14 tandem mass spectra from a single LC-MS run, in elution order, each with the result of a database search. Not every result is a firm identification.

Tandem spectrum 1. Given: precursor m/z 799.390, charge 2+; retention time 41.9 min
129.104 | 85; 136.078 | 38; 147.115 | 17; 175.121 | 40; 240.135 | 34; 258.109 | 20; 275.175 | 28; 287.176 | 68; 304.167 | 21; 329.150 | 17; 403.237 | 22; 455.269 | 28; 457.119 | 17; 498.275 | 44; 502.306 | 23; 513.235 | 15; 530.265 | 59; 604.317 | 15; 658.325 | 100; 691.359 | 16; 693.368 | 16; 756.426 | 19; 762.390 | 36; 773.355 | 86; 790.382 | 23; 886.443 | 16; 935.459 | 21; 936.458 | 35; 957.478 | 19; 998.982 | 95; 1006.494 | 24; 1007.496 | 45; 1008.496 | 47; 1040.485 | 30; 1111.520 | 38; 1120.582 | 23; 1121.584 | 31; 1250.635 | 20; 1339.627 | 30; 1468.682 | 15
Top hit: KETMDDMMIVQGAK as its M+1 isotope 0.90
Elemental formula: C65H113N17O23S3 | Protein: Demethylmenaquinone methyltransferase (menG, A0A1D2JWW0) | Location: 43-56 | Observed mass: 1596.765 Da (M+1 peak)
Peak identities: 129.104 y1-H2O | 147.115 y1 | 240.135 b2-H2O | 275.175 y3 | 403.237 y4 | 502.306 y5 | 790.382 parent-NH3^2+ | 1339.627 y12 | 1468.682 y13

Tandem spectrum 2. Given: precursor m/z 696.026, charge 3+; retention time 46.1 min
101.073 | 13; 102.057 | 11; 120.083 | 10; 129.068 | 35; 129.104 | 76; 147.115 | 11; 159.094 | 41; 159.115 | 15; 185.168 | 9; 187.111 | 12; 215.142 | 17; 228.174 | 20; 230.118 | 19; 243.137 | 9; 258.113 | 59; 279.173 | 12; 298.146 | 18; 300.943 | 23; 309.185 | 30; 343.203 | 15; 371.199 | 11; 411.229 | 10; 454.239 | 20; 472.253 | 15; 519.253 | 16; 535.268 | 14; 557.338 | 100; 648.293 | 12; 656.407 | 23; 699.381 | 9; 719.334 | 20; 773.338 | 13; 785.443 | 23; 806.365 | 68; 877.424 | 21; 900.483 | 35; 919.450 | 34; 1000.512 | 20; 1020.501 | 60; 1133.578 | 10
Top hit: VKPSEGTVSDWDEVPAEIK 0.90
Elemental formula: C92H144N22O33 | Protein: Fe-S cluster assembly protein SufB (sufB, A0A1D2KL64) | Location: 82-100 | Observed mass: 2085.056 Da
Peak identities: 102.057 Imm-E | 129.104 y1-H2O | 147.115 y1 | 159.094 Imm-W | 228.174 b2 | 279.173 y5^2+ | 298.146 internal PAE | 411.229 internal PAEI | 535.268 y9-NH3^2+ | 557.338 y5 | 656.407 y6 | 699.381 b7 | 785.443 y7 | 900.483 y8 | 1000.512 b10

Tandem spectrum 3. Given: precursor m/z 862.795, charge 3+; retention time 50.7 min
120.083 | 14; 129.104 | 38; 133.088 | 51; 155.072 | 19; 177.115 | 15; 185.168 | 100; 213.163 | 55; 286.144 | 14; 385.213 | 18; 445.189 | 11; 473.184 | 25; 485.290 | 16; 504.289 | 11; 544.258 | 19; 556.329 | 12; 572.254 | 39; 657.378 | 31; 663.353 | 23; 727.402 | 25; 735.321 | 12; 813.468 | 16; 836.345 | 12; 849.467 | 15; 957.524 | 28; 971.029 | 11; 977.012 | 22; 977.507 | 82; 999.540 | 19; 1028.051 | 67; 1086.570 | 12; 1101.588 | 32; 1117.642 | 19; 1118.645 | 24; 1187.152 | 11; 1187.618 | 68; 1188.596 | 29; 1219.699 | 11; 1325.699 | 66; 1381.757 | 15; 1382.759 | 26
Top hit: VLGN[Deamidated]FGGGSVLMKPAAEGSGVTAGGPVR 0.98
Elemental formula: C112H184N32O36S | Protein: Small ribosomal subunit protein uS5 (rpsE, A0A1D2L5F4) | Location: 86-113 | Observed mass: 2585.363 Da
Peak identities: 120.083 Imm-F | 185.168 a2 | 213.163 b2 | 286.144 internal LGN[Deamidated] | 385.213 b4 | 485.290 y5 | 556.329 y6 | 657.378 y7 | 663.353 y15^2+ | 727.402 y16^2+ | 813.468 y9 | 849.467 y18^2+ | 957.524 y11 | 971.029 y21^2+ | 999.540 y22^2+ | 1028.051 y23^2+ | 1086.570 y12 | 1101.588 y24^2+ | 1187.618 y26^2+ | 1325.699 y15

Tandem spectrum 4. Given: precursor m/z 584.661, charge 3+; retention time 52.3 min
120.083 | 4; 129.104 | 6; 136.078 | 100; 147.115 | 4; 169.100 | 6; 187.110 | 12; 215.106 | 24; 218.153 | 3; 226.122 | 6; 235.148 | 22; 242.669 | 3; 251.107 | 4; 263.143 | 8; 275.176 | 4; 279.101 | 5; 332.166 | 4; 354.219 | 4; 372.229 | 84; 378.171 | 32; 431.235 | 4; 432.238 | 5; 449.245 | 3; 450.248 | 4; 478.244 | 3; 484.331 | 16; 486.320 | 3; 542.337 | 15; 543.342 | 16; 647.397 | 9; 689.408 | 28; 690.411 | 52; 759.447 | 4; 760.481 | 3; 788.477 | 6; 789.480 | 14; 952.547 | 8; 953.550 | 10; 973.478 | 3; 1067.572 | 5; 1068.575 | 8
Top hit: KVMDISESTLYPVLR as its M+1 isotope 0.30 / other 0.70
Observed mass: 1750.961 Da (M+1 peak)
Peak identities: 136.078 Imm-Y | 242.669 y4^2+ | 372.229 y6-NH3^2+ | 484.331 y4 | 647.397 y5 | 760.481 y6 | 973.478 b9-H2O

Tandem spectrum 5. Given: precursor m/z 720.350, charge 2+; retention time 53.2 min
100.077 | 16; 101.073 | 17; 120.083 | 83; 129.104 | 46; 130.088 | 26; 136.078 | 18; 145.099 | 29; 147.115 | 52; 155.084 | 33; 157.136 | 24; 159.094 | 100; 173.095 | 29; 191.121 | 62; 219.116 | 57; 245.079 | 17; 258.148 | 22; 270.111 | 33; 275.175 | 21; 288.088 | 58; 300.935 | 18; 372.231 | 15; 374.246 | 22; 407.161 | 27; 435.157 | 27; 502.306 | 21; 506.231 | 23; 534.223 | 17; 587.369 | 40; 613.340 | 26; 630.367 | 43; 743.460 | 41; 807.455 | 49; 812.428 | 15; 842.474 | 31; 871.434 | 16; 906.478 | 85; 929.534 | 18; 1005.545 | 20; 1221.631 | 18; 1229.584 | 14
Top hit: N[Deamidated]GDFVGIDM[Oxidation]DIVK 0.75 / other 0.25
Observed mass: 1438.685 Da
Peak identities: 120.083 Imm-F | 129.104 y1-H2O | 130.088 y1-NH3 | 147.115 y1 | 288.088 b3 | 407.161 a4 | 435.157 b4 | 506.231 a5 | 534.223 b5 | 842.474 y8-CH4SO | 906.478 y8 | 1005.545 y9 | 1229.584 b12-CH4SO

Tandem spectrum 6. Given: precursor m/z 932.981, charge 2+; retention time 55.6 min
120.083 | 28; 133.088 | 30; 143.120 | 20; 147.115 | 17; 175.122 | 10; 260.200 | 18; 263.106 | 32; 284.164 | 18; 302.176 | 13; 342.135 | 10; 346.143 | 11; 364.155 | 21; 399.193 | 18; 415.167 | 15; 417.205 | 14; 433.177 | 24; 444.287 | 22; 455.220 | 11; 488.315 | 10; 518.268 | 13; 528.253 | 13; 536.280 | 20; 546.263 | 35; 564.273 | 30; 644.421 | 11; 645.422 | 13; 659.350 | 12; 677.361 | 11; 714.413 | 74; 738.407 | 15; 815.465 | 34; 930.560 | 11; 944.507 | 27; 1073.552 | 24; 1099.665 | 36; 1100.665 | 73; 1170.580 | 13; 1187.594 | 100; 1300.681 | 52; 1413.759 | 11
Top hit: FDTSLINEETPEDIIK as its M+1 isotope 0.99
Elemental formula: C82H130N18O31 | Protein: Phospholipase A2-like central domain-containing protein (BTBSAS_310003, A0A2X0RXP2) | Location: 74-89 | Observed mass: 1863.947 Da (M+1 peak)
Peak identities: 120.083 Imm-F | 147.115 y1 | 260.200 y2 | 263.106 b2 | 284.164 internal TSL-H2O | 302.176 internal TSL | 342.135 internal PED | 346.143 b3-H2O | 364.155 b3 | 417.205 internal DTSL | 433.177 b4-H2O | 455.220 internal PEDI | 488.315 y4 | 536.280 a5 | 546.263 b5-H2O | 564.273 b5 | 659.350 b6-H2O | 677.361 b6 | 714.413 y6 | 815.465 y7 | 944.507 y8 | 1073.552 y9 | 1187.594 y10 | 1300.681 y11 | 1413.759 y12

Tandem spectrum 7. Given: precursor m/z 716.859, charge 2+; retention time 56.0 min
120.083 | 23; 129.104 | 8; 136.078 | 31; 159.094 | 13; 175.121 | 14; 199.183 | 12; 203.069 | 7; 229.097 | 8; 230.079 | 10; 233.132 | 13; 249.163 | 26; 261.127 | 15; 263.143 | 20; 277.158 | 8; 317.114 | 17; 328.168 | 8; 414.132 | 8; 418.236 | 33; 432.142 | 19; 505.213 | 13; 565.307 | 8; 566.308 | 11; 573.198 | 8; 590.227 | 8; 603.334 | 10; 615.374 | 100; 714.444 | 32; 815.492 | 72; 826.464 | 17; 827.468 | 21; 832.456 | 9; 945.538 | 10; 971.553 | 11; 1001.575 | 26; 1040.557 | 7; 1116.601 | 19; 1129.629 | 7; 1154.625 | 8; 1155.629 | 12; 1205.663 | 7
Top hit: SN[Deamidated]NDWTVPMVIR 0.95
Elemental formula: C62H97N17O20S | Protein: Alpha-ketoacid dehydrogenase subunit beta (CNY62_01965, A0A1D2K762) | Location: 105-116 | Observed mass: 1431.703 Da
Peak identities: 159.094 Imm-W | 175.121 y1 | 203.069 b2 | 230.079 internal N[Deamidated]N | 317.114 b3 | 414.132 b4-H2O | 432.142 b4 | 615.374 y5 | 714.444 y6 | 815.492 y7 | 1001.575 y8 | 1116.601 y9

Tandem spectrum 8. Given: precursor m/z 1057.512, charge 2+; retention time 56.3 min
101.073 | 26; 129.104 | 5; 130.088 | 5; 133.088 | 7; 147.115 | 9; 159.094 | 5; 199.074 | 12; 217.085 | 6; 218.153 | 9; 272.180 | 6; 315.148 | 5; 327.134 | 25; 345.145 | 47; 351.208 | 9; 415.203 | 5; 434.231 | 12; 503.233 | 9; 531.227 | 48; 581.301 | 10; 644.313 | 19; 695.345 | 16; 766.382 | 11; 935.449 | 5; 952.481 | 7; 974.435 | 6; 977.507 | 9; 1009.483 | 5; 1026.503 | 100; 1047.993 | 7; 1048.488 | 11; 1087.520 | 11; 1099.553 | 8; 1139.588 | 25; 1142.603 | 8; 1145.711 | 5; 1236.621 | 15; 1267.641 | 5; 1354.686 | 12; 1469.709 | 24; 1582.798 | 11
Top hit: DTQWIDSQLPYANFSEAK as its M+1 isotope 0.99
Elemental formula: C95H137N23O32 | Observed mass: 2113.009 Da (M+1 peak)
Peak identities: 101.073 Imm-Q | 129.104 y1-H2O | 130.088 y1-NH3 | 147.115 y1 | 159.094 Imm-W | 199.074 b2-H2O | 217.085 b2 | 218.153 y2 | 315.148 internal QW | 327.134 b3-H2O | 345.145 b3 | 415.203 internal WID | 434.231 y4 | 503.233 a4 | 531.227 b4 | 581.301 y5 | 644.313 b5 | 695.345 y6 | 766.382 y7 | 974.435 b8 | 1009.483 y9-NH3 | 1026.503 y9 | 1087.520 b9 | 1139.588 y10 | 1267.641 y11 | 1354.686 y12 | 1469.709 y13 | 1582.798 y14

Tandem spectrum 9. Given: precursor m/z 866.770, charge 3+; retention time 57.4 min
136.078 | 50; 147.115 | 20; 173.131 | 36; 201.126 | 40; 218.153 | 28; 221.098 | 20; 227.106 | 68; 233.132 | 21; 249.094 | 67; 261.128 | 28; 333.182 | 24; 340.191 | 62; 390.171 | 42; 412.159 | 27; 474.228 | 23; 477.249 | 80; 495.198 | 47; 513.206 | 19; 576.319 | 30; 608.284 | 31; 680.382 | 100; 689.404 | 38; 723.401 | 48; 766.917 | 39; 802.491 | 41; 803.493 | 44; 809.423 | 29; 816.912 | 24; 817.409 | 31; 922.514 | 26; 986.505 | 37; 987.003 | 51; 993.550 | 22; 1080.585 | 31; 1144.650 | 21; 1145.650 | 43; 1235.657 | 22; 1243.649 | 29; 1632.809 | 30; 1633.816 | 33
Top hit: M[Oxidation]TYTLPELPYEYSALEPHIDAK as its M+1 isotope 0.99
Elemental formula: C119H177N25O38S | Observed mass: 2597.288 Da (M+1 peak)
Peak identities: 136.078 Imm-Y | 147.115 y1 | 201.126 y2-NH3 | 218.153 y2 | 221.098 a2 | 227.106 internal PE | 233.132 internal PY-CO | 249.094 b2 | 261.128 internal PY | 333.182 y3 | 340.191 internal LPE | 390.171 internal PYE | 412.159 b3 | 477.249 internal LEPH | 495.198 b4-H2O | 513.206 b4 | 608.284 b5-H2O | 680.382 y6 | 809.423 y7 | 816.912 y14^2+ | 817.409 y14^2+ isotope | 922.514 y8 | 986.505 y17^2+ | 987.003 y17^2+ isotope | 993.550 y9 | 1080.585 y10 | 1243.649 y11 | 1632.809 y14 | 1633.816 y14 isotope

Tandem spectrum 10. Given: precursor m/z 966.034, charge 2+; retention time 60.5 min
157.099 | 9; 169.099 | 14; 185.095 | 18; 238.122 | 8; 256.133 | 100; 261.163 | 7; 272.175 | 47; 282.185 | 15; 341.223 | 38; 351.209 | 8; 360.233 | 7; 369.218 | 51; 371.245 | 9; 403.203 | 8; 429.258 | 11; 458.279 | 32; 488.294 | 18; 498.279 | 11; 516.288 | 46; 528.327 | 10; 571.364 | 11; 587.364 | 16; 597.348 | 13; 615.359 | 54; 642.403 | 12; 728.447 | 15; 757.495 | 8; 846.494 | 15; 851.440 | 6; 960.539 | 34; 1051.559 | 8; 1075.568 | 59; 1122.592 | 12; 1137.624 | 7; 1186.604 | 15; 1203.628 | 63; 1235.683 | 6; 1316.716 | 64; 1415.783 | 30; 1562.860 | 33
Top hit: SPAIFVIQN[Deamidated]NGFAISVPR 0.90 / SPAIFVIQNN[Deamidated]GFAISVPR 0.10
Elemental formula: C89H139N23O25 | Protein: Pyruvate dehydrogenase E1 component subunit alpha (pdhA, A0A1D2LH44) | Location: 196-213 | Observed mass: 1930.053 Da
Peak identities, taking the likeliest candidate: 157.099 a2 | 169.099 internal PA | 185.095 b2 | 238.122 b3-H2O | 256.133 b3 | 261.163 internal IF | 272.175 y2 | 282.185 internal PAI | 341.223 a4 | 351.209 b4-H2O | 360.233 internal IFV | 369.218 b4 | 371.245 y3 | 429.258 internal PAIF | 458.279 y4 | 488.294 a5 | 498.279 b5-H2O | 516.288 b5 | 528.327 internal PAIFV | 571.364 y5 | 587.364 a6 | 597.348 b6-H2O | 615.359 b6 | 642.403 y6 | 728.447 b7 | 846.494 y8 | 960.539 y9 | 1075.568 y10 | 1186.604 y11-NH3 | 1203.628 y11 | 1316.716 y12 | 1415.783 y13 | 1562.860 y14

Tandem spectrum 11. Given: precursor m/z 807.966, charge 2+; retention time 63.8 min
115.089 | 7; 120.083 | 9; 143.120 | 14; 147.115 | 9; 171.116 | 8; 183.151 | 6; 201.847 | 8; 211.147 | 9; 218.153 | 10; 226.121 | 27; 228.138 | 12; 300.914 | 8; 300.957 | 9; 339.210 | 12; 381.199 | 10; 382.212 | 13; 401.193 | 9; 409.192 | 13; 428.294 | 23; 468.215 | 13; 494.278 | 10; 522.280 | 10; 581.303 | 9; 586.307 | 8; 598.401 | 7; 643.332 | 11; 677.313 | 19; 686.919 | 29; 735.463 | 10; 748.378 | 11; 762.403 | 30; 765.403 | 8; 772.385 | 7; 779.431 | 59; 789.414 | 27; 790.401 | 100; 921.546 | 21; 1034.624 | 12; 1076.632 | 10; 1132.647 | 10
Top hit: [Formyl]-DVPQLIWHGLPLAK 0.85 / other 0.15
Elemental formula: C77H119N19O19 | Protein: Pyruvate dehydrogenase E1 component subunit alpha (pdhA, A0A1D2LH44) | Location: 107-120 | Observed mass: 1613.917 Da
Peak identities: 147.115 y1 | 218.153 y2 | 339.210 internal PQL | 428.294 y4 | 468.215 b4 | 581.303 b5 | 598.401 y6 | 686.919 y12^2+ | 735.463 y7 | 921.546 y8 | 1034.624 y9

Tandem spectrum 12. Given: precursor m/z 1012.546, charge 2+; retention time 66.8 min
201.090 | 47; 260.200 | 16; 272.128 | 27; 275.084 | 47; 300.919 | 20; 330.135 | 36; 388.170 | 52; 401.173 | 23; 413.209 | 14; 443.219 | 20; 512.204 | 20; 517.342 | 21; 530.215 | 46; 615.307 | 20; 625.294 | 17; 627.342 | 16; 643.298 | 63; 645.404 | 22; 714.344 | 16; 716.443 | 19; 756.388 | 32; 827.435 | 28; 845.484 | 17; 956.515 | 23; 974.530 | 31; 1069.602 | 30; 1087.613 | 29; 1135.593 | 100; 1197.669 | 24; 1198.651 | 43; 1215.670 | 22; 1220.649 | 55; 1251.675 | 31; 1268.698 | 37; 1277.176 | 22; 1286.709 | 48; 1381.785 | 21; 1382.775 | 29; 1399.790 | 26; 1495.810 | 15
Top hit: AEAEEILAQLE[Dehydrated]EAGASAVIK 0.30 / other 0.70
Observed mass: 2023.077 Da
Peak identities: 201.090 b2 | 260.200 y2 | 272.128 b3 | 330.135 internal EAE | 401.173 b4 | 443.219 internal AEEI | 512.204 b5-H2O | 517.342 y5 | 530.215 b5 | 615.307 a6 | 625.294 b6-H2O | 643.298 b6 | 645.404 y7 | 716.443 y8 | 756.388 b7 | 827.435 b8 | 845.484 y9 | 956.515 y10 | 1069.602 y11 | 1197.669 y12 | 1251.675 y13-NH3 | 1268.698 y13 | 1381.785 y14

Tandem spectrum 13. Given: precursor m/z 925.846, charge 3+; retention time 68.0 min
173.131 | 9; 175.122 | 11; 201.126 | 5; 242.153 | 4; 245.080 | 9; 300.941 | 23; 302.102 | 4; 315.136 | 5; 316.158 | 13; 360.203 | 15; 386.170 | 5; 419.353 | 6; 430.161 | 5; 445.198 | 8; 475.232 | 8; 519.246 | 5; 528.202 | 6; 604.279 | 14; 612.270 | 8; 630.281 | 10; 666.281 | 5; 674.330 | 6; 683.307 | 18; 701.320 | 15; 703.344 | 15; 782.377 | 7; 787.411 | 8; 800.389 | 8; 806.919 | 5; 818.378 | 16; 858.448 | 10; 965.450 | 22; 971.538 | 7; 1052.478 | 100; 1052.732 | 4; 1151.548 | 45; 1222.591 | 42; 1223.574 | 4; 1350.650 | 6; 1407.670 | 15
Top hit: IQWIAPVILEPGEDELLALNEGAQR as its M+1 isotope 0.85 / other 0.15
Elemental formula: C125H200N32O39 | Protein: Probable butyrate kinase (buk, A0A1D2L7A5) | Location: 320-344 | Observed mass: 2774.516 Da (M+1 peak)
Peak identities: 175.122 y1 | 242.153 b2 | 674.330 y6 | 787.411 y7 | 858.448 y8 | 971.538 y9

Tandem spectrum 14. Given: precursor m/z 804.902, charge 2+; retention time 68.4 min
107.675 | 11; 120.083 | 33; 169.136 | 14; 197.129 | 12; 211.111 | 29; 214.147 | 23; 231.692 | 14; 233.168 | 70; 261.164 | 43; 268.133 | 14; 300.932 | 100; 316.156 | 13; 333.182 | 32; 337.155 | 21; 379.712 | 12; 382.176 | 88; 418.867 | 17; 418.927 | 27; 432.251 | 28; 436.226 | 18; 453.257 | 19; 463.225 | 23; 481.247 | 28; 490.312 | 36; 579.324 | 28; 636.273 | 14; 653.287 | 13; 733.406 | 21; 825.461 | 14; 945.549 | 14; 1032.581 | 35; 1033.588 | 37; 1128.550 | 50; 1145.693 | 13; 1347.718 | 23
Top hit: LN[Ammonia-loss]GNVGDMFVFVADK 0.70 / other 0.30
Observed mass: 1607.789 Da
Peak identities: 120.083 Imm-F | 211.111 b2 | 268.133 b3 | 316.156 y3-NH3 | 333.182 y3 | 382.176 b4 | 432.251 y4 | 481.247 b5 | 579.324 y5 | 636.273 b7-NH3 | 653.287 b7 | 825.461 y7 | 1128.550 y10

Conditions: Experimental condition: material: bacterial cells; medium: meat simulation medium; time: exponential growth phase. Peptides were produced with trypsin as the protease. Instrument used: Q Exactive HF-X. Fragmentation used: HCD.